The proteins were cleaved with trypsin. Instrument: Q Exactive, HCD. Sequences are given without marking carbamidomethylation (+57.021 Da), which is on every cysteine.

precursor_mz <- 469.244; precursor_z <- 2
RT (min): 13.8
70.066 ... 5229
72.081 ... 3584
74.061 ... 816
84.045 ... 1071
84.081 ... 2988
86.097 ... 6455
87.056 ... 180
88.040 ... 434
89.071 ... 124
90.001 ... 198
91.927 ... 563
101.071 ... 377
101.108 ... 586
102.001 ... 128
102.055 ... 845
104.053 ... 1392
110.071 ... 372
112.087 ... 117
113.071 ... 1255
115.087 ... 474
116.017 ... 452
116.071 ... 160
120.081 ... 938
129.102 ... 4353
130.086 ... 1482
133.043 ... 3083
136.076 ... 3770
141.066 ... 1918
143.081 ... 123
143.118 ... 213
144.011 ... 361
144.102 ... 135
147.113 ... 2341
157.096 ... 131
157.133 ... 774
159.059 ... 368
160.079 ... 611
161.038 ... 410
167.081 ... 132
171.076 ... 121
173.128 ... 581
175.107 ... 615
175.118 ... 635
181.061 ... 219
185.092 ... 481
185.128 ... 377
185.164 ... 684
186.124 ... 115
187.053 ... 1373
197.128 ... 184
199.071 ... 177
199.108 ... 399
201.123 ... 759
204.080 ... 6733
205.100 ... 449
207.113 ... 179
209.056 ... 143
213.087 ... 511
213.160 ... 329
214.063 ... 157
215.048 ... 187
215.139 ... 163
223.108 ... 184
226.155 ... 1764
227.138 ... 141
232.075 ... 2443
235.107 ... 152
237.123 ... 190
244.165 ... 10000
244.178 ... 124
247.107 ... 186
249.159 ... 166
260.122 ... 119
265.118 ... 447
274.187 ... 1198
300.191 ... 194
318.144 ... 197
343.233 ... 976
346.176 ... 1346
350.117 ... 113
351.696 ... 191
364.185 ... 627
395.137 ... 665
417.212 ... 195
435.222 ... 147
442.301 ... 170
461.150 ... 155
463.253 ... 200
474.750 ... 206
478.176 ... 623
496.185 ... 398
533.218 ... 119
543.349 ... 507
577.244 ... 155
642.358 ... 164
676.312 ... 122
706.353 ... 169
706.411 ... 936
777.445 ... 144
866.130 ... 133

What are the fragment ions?
244.165 y2; 204.080 a2; 70.066 immonium P; 129.102 y1-H2O; 136.076 immonium Y; 72.081 immonium V; 133.043 a1; 84.081 immonium K-NH3; 232.075 b2; 147.113 y1; 226.155 y2-H2O; 130.086 y1-NH3; 346.176 internal YTV-H2O; 343.233 y3; 706.411 y6; 74.061 immonium T; 201.123 internal TV; 395.137 b3; 364.185 internal YTV; 478.176 b4-H2O; 101.108 immonium K; 173.128 internal TV-CO; 543.349 y5; 265.118 internal YT; 496.185 b4; 463.253 internal YTVV; 300.191 internal TVV; 237.123 internal YT-CO; 247.107 internal YT-H2O; 197.128 internal VP; 207.113 internal AY-CO; 442.301 y4; 214.063 b2-H2O; 577.244 b5-H2O; 235.107 internal AY; 435.222 internal AYTV; 777.445 y7; 227.138 y2-NH3; 676.312 b6-H2O

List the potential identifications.
1. CAYTVVPK | high, 99%

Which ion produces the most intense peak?
The signal at m/z 244.165 corresponds to y2, namely the last 2 residues (PK), charge 1+.